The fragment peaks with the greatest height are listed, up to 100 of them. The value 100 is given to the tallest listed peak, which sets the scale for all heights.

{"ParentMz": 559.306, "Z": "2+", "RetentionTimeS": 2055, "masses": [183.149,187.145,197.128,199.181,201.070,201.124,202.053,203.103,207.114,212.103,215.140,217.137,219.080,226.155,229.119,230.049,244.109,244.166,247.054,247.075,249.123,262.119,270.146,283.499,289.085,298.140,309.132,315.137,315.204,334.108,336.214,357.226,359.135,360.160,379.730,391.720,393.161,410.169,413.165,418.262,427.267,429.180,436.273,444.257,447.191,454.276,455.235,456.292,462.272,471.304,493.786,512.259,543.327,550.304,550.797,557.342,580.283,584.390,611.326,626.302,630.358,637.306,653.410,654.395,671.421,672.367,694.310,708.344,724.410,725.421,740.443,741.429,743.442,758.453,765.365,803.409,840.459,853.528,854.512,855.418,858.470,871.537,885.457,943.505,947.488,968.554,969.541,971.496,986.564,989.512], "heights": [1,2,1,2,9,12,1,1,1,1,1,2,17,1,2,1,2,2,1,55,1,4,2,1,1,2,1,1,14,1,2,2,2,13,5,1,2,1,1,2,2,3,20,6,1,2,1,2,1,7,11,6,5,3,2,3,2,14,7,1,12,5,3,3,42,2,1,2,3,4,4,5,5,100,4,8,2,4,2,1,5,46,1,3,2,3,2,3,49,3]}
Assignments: 758.453: y7+, 247.075: b2+, 986.564: y9+, 871.537: y8+, 671.421: y6+, 436.273: y8++, 219.080: a2+, 584.390: y5+, 315.204: y3+, 360.160: b3+, 201.124: y2-NH3+, 493.786: y9++, 803.409: b7+, 471.304: y4+, 444.257: int(SSLR), 741.429: y7-NH3+, 379.730: y7++, 740.443: y7-H2O+, 853.528: y8-H2O+, 654.395: y6-NH3+, 968.554: y9-H2O+, 943.505: a9+, 429.180: b4-H2O+, 550.304: prec-H2O++, 971.496: b9+, 653.410: y6-H2O+, 427.267: y8-H2O++, 854.512: y8-NH3+, 229.119: int(DL), 357.226: int(SLR), 969.541: y9-NH3+, 336.214: y6++, 454.276: y4-NH3+, 550.797: prec-NH3++, 447.191: b4+
Interpretation: MDLSSLRPAK
How sure: near certain
Elemental formula: C47H84N14O15S
Monoisotopic mass: 1116.5961 Da
Intensity explained: 77%
Bond coverage: 8 of 9
Measured neutral mass: 1116.597 Da
Order taken from the database: P8-A9

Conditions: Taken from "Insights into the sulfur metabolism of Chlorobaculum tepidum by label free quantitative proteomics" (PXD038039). The sample derives from Chlorobaculum tepidum TLS. Sample details: material: extracellular sulfur globules; time: 40 hours post incubation. The protein sample was treated with trypsin for digestion. The fragmentation method was HCD.